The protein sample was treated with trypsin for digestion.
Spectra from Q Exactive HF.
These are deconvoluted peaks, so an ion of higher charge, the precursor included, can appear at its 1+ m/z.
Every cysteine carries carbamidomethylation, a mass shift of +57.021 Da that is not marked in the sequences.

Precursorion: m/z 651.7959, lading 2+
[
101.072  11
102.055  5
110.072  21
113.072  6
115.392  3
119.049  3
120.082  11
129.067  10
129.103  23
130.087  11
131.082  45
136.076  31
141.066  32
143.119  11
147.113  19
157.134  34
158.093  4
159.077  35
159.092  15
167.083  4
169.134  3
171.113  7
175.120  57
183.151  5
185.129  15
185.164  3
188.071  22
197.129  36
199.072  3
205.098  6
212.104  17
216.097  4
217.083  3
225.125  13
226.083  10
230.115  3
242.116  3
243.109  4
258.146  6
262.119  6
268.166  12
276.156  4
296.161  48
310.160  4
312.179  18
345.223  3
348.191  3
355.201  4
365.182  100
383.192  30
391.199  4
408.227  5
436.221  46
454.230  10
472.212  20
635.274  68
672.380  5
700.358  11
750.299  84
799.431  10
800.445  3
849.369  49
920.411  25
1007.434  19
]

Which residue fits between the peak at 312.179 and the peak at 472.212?
A difference of 160.033 is observed; it matches cysteine (C) with carbamidomethylation, residue mass 160.031.

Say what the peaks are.
175.120 (y(1) +R), 312.179 (y(2) +H), 472.212 (y(3) +C), 635.274 (y(4) +Y), 750.299 (y(5) +D), 849.369 (y(6) +V), 920.411 (y(7) +A), 1007.434 (y(8) +S), 225.125 (b(2) +[-17.0265]-QI), 296.161 (b(3) +A), 383.192 (b(4) +S), 454.230 (b(5) +A), 158.093 (y(1)-NH3), 365.182 (b(4)-H2O), 436.221 (b(5)-H2O), 197.129 (a(2)), 268.166 (a(3)), 355.201 (a(4)), 131.082 (int AS-CO), 141.066 (int AS-H2O), 143.119 (int AV-CO), 157.134 (int IA-CO), 159.077 (int AS), 171.113 (int AV), 185.129 (int IA), 212.104 (int ASA-H2O), 230.115 (int ASA), 258.146 (int SAV), 101.072 (imm(Q)), 110.072 (imm(H)), 136.076 (imm(Y))

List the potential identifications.
[-17.0265]-QIASAVDYCHR, probability 99%

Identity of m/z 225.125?
What appears at m/z 225.125 is b(2), namely the first 2 residues (QI), charge 1+.